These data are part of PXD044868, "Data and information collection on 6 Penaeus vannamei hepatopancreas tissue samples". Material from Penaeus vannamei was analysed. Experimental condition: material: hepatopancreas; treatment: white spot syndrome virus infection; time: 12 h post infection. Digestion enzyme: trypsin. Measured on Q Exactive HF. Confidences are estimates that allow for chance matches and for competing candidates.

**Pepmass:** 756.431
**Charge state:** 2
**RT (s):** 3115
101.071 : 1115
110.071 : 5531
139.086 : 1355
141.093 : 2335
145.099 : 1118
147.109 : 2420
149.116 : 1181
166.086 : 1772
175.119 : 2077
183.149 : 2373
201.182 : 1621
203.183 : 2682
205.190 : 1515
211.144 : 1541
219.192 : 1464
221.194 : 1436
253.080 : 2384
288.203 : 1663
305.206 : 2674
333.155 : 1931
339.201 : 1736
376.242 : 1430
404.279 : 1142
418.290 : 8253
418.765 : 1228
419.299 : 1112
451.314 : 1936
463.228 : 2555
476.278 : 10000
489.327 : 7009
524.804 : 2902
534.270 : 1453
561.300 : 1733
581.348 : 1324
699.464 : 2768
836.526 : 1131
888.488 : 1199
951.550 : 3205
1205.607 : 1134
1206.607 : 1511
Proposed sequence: [+304.2054]-LAPLHDPLQGF
Estimated confidence: 0.99
PTMs: an iTRAQ 8-plex tag on the N-terminus
Formula: C64[13C]7H110N17[15N]O18
Monoisotopic mass: 1510.8451 Da
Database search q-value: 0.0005
Stretches of unproven order: P3-L4, Q9-G10
Assigned peaks:
| m/z | ion |
|---|---|
| 101.071 | imm Q |
| 110.071 | imm H |
| 166.086 | y1 |
| 183.149 | internal-PL-CO |
| 211.144 | internal-PL |
| 333.155 | y3-H2O |
| 339.201 | internal-PLQ |
| 418.290 | b1 |
| 418.765 | b5^2+ |
| 463.228 | internal-PLHD |
| 476.278 | b6^2+ |
| 489.327 | b2 |
| 524.804 | b7^2+ |
| 561.300 | y5 |
| 581.348 | b8^2+ |
| 699.464 | b4 |
| 836.526 | b5 |
| 951.550 | b6 |